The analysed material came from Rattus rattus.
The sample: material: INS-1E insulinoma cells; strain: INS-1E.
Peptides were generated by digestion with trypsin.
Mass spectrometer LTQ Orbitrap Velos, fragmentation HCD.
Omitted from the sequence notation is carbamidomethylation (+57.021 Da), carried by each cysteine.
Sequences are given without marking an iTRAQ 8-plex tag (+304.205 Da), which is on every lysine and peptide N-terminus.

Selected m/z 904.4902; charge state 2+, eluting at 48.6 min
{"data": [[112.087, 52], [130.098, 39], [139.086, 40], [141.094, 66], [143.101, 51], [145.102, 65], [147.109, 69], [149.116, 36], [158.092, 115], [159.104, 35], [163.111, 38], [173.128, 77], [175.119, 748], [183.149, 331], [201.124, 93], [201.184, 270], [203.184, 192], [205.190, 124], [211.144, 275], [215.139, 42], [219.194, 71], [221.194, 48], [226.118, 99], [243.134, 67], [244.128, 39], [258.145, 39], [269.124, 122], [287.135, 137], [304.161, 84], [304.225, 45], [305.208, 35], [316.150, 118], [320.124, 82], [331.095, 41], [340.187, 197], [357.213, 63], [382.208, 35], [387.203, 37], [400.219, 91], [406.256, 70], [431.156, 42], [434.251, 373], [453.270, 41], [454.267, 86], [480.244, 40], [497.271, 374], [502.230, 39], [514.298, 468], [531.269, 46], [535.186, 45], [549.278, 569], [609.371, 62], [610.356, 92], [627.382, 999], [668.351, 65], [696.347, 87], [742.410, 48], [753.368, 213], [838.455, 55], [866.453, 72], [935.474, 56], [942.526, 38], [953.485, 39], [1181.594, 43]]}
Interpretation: EDFGLSIDIPLER
ID confidence: high, 99%
PTMs: only the fixed ones
Calculated mass: 1806.9670 Da
Mass error: -0.7 ppm
Cleavages seen: 11 of 12
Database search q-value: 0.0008
Source protein: U6 small nuclear RNA (adenine-(43)-N(6))-methyltransferase (Mettl16, D3Z9M1)
Neutral mass: 1806.966 Da
Peak identities: 112.087 R-NH3 immonium | 158.092 y1-NH3 | 173.128 LS-CO internal | 175.119 y1 | 183.149 IP-CO internal | 201.124 LS internal | 211.144 IP internal | 215.139 LE-CO internal | 243.134 LE internal | 258.145 GLS internal | 287.135 y2-NH3 | 304.161 y2 | 305.208 intact tag | 316.150 SID internal | 320.124 DFG internal | 340.187 PLE internal | 400.219 y3-NH3 | 406.256 a1 | 434.251 b1 | 453.270 IPLE internal | 497.271 y4-NH3 | 514.298 y4 | 531.269 b2-H2O | 549.278 b2 | 609.371 y5-H2O | 610.356 y5-NH3 | 627.382 y5 | 668.351 a3 | 696.347 b3 | 742.410 y6 | 753.368 b4 | 838.455 y7-NH3 | 866.453 b5 | 935.474 b6-H2O | 942.526 y8 | 953.485 b6 | 1181.594 b8